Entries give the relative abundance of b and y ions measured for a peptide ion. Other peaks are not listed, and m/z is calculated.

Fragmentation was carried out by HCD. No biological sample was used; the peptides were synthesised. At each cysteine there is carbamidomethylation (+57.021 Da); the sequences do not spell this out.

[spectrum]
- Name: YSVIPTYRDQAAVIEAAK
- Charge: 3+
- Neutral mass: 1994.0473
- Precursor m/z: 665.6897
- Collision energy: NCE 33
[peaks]
147.113/80 y1; 218.150/90 y2;
251.103/140 b2; 289.187/100 y3;
350.171/100 b3; 418.230/70 y4;
463.255/20 b4; 531.314/60 y5;
630.382/20 y6; 667.857/20 y12²⁺;
701.419/20 y7; 718.381/50 y13²⁺;
766.907/1000 y14²⁺; 823.449/160 y15²⁺;
872.983/80 y16²⁺; 916.499/80 y17²⁺

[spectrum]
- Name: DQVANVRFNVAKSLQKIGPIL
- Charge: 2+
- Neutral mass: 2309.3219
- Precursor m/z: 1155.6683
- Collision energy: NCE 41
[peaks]
132.102/20 y1; 244.093/1000 b2;
245.186/60 y2; 342.239/110 y3;
343.161/290 b3; 399.260/60 y4;
414.198/100 b4; 528.241/50 b5;
572.299/30 b10²⁺; 640.439/80 y6;
715.381/210 b13²⁺; 771.923/40 b14²⁺;
783.411/100 b7; 900.000/40 b16²⁺;
930.479/40 b8; 956.542/30 b17²⁺;
985.053/20 b18²⁺; 1044.522/140 b9;
1090.121/20 b20²⁺; 1143.591/110 b10;
1214.628/220 b11; 1342.723/90 b12;
1429.755/30 b13

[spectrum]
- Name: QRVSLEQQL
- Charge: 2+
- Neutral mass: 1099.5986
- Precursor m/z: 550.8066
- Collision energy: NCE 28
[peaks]
132.102/80 y1; 260.160/180 y2;
285.167/80 b2; 292.679/10 b5²⁺;
357.201/170 b6²⁺; 384.235/60 b3;
388.219/40 y3; 421.230/290 b7²⁺;
471.267/140 b4; 485.259/200 b8²⁺;
584.352/490 b5; 713.394/1000 b6;
841.453/780 b7; 969.511/160 b8

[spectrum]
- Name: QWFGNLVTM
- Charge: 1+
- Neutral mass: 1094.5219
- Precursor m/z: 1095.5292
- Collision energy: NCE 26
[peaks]
251.106/61 y2; 315.145/273 b2;
462.214/212 b3; 519.235/91 b4;
633.278/182 b5; 746.362/727 b6;
781.391/303 y7; 845.430/1000 b7;
946.478/303 b8

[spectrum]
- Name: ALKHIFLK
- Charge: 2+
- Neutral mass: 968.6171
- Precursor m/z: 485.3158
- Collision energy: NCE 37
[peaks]
147.113/1000 y1; 185.128/110 b2;
260.197/420 y2; 282.187/20 b5²⁺;
313.223/30 b3; 329.208/160 y5²⁺;
355.721/20 b6²⁺; 393.255/140 y6²⁺;
407.265/590 y3; 449.797/80 y7²⁺;
450.282/160 b4; 520.349/370 y4;
563.366/280 b5; 657.408/700 y5;
710.435/200 b6; 785.503/350 y6;
823.519/30 b7; 898.587/30 y7

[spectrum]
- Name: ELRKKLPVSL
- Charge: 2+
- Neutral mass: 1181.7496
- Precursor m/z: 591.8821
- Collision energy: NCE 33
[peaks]
132.102/100 y1; 219.134/250 y2;
384.758/160 b6²⁺; 399.235/70 b3;
415.255/260 y4; 433.285/200 b7²⁺;
482.819/1000 b8²⁺; 526.335/380 b9²⁺;
527.361/170 y9²⁺; 528.339/80 y5;
655.425/300 b5; 656.434/70 y6;
768.509/780 b6; 865.562/50 b7;
964.630/120 b8

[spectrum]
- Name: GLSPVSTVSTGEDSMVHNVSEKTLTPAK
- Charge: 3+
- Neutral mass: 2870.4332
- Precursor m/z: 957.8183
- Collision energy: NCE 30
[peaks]
147.113/123 y1; 171.113/296 b2;
218.150/74 y2; 258.145/271 b3;
315.203/1000 y3; 416.250/296 y4;
630.382/74 y6; 662.865/99 y12²⁺;
821.435/86 y15²⁺; 878.949/74 y16²⁺;
949.452/210 b19²⁺; 971.981/259 y18²⁺;
974.552/123 y9; 1022.504/271 y19²⁺;
1057.489/111 b21²⁺; 1066.020/864 y20²⁺;
1073.620/99 y10; 1115.558/284 b12;
1166.078/210 y22²⁺; 1187.663/111 y11;
1209.594/494 y23²⁺; 1307.655/222 y25²⁺

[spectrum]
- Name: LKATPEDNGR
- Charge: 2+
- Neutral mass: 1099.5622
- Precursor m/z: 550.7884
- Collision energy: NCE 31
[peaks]
175.119/80 y1; 242.186/240 b2;
313.223/80 b3; 346.183/80 y3;
414.271/80 b4; 494.246/240 y9²⁺;
687.306/720 y6; 788.353/300 y7;
859.390/1000 y8